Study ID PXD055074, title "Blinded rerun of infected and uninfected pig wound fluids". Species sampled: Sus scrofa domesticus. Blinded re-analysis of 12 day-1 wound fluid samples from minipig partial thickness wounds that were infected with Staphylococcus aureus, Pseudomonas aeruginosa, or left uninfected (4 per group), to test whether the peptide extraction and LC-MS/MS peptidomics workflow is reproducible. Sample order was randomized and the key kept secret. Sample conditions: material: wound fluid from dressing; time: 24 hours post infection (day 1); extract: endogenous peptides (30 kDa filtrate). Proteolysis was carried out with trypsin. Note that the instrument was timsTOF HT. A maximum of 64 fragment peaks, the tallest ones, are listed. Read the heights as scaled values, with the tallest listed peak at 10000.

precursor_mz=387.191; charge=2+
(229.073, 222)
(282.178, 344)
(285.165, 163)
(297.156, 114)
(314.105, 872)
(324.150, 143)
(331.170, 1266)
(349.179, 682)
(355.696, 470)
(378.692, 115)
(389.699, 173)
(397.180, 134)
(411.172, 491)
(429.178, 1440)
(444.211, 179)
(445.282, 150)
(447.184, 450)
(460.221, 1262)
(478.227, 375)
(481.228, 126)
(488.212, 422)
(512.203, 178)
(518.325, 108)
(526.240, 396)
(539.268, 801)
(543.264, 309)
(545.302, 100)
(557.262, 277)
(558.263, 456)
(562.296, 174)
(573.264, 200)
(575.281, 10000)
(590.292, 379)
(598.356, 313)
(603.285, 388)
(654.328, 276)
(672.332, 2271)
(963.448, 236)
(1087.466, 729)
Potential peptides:
1) TPPSDTR, probable, 90%
Mods: none | Calculated monoisotopic mass: 772.3715 Da | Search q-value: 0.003 | Observed mass: 772.367 Da | Specificity: one end was not made by the enzyme | Residues whose order the peaks leave open: S4-R7
Fragment ions: y4 (478.227) | y5 (575.281) | y6 (672.332) | y4-H2O (460.221) | y5-H2O (557.262) | y6-H2O (654.328)